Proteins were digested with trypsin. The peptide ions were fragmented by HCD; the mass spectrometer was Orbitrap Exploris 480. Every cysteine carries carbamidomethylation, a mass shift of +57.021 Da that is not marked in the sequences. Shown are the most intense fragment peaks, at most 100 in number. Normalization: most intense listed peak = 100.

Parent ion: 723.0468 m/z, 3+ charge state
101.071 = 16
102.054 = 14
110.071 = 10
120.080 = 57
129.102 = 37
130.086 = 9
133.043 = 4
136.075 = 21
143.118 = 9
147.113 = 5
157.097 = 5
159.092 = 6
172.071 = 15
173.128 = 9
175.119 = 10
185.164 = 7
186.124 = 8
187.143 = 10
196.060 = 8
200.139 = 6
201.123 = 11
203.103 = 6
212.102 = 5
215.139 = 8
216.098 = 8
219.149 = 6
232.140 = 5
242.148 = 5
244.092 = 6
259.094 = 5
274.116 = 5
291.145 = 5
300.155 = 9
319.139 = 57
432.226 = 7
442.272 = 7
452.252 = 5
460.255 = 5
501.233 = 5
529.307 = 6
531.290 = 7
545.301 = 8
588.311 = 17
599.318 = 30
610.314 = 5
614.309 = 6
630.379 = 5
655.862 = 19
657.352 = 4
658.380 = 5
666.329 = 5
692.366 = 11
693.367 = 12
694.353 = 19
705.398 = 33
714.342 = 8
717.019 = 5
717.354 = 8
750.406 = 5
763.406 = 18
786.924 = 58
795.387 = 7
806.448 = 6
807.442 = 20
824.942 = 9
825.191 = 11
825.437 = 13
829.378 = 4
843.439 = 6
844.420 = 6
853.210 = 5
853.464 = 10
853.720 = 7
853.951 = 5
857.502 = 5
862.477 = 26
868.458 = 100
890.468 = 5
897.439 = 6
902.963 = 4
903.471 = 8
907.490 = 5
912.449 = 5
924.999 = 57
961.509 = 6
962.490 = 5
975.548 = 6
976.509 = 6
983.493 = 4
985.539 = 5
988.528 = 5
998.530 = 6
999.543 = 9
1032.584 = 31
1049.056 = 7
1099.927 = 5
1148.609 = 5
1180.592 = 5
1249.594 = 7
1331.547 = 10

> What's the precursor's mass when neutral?
2166.119 Da. Working: subtract the proton mass 1.00728 from the m/z, then multiply by 3.

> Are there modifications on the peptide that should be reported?
Yes, record deamidation on N14.

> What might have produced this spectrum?
NGFIYYVLPAIRGN(deam)GGGIER
Confidence: 0.90

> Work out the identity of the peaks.
175.119 is y1 | 531.290 is y5 | 588.311 is y6 | 599.318 is y12++ | 655.862 is y13++ | 705.398 is y14++ | 786.924 is y15++ | 868.458 is y16++ | 924.999 is y17++ | 998.530 is y18++ | 172.071 is b2 | 319.139 is b3 | 432.226 is b4 | 1180.592 is y12-NH3 | 291.145 is a3 | 300.155 is int(GIE) | 102.054 is imm E | 120.080 is imm F | 136.075 is imm Y

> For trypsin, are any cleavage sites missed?
Yes: after R12 (1 in all).

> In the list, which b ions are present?
b2, b3 and b4.

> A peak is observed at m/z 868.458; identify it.
That's y16++ at m/z 868.458, in other words the last 16 residues (YYVLPAIRGNGGGIER), charge 2+.